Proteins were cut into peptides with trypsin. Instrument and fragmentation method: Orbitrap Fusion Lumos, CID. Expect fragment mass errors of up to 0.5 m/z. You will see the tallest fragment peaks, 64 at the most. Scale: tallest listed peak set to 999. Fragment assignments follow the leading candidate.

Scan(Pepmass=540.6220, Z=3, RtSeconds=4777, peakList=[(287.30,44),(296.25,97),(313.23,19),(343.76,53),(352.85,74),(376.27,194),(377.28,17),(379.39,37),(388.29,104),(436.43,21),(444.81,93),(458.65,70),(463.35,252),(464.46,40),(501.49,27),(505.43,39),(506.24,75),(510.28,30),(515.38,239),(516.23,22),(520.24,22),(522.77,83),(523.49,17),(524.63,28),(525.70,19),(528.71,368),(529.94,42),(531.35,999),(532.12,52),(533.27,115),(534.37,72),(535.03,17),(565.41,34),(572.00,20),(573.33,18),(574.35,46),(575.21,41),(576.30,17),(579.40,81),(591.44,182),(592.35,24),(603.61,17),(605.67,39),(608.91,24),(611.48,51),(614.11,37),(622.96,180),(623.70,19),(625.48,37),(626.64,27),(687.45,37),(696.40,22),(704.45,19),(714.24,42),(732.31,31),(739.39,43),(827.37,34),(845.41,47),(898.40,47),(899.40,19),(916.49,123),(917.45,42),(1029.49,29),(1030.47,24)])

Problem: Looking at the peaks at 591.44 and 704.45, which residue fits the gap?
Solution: The gap comes to 113.01. The residue that fits is leucine or isoleucine (L/I), residue mass 113.08.

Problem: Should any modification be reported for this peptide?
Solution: Affirmative: a TMT 6/10/11-plex tag on K12.

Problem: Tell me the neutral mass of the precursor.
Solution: Applying (m/z − 1.00728) × 3 yields 1618.844 Da.

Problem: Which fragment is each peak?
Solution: y3(2+) = 296.25; y1 = 376.27; y1 M+1 = 377.28; y5(2+) = 388.29; y6(2+) = 444.81; y2 = 463.35; y2 M+1 = 464.46; b9(2+) = 515.38; b10(2+) = 579.40; y3 = 591.44; y3 M+1 = 592.35; b11(2+) = 622.96; y10(2+) = 696.40; y4 = 704.45; b6 = 732.31; b7-H2O = 827.37; b7 = 845.41; b8-H2O = 898.40; b8 = 916.49; b8 M+1 = 917.45; b9 = 1029.49; b9 M+1 = 1030.47

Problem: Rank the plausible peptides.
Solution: EVDEQMLAIQSK[TMT6plex]
Match confidence: high, 99%

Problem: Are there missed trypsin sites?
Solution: Zero missed sites.